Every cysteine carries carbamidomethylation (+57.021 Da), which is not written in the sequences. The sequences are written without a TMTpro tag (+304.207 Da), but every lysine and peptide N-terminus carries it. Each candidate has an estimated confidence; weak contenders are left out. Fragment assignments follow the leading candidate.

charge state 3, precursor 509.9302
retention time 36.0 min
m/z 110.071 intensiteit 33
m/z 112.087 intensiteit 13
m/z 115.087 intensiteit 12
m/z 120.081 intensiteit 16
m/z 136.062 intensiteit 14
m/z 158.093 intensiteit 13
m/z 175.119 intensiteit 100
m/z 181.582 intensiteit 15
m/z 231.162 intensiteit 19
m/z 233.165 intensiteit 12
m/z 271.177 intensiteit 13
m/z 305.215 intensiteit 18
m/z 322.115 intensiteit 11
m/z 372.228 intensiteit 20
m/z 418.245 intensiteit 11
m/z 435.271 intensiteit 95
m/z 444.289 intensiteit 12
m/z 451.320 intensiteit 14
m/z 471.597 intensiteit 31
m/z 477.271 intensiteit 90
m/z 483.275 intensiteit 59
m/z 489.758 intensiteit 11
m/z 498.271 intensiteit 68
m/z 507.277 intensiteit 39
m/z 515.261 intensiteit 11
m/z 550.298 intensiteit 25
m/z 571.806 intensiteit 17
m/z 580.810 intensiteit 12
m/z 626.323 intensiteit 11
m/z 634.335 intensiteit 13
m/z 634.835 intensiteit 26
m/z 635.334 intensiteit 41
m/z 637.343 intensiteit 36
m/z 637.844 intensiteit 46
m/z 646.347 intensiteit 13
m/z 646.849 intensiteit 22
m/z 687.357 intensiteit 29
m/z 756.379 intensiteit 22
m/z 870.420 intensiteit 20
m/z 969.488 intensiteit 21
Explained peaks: y_1 +R 175.119, y_3 +FI 435.271, y_4 +D 550.298, y_5 +H 687.357, b_1^2 +R 231.162, y_1-17 158.093, y_2-17 271.177, y_3-17 418.245, y_6-98 756.379, y_7-98 870.420, y_8-98 969.488, b_4-98^2 372.228, b_6-98^2 498.271, b_7-98^2 571.806, p-98^3 477.271, imm H 110.071, imm R-17 112.087, imm F 120.081, whole tag 305.215
Top hit: RVNS[Phospho]HDFIR
Posterior probability: 99%
Competing matches: -
Modified residues: phosphorylation on S4 | Precursor error: +0.5 ppm | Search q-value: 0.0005 | Source protein: Erythrocyte binding antigen-140 (PF3D7_1301600, Q76NM5) | Protein's organism: Plasmodium falciparum | Observed mass: 1526.769 Da

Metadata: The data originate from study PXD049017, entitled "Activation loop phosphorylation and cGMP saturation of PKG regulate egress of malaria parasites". Species of origin: Plasmodium falciparum 3D7. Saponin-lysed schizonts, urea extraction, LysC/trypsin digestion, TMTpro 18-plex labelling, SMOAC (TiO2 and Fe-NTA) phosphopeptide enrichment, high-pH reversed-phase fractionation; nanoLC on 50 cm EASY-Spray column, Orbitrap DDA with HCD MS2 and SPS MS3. Conditions of this sample: strain: 3D7; material: schizonts; treatment: compound 2 for 2 h then washout for 15 min; extract: phosphopeptides (SMOAC TiO2 and Fe-NTA), high pH reversed-phase fraction; tmt mix: PKG-GFP control, pkg T695A and pkg T695E lines (rapamycin treated), 3 biological x 2 technical replicates; fraction: 4. Digest: trypsin. The instrument in this experiment was Orbitrap Eclipse; ions were fragmented by HCD.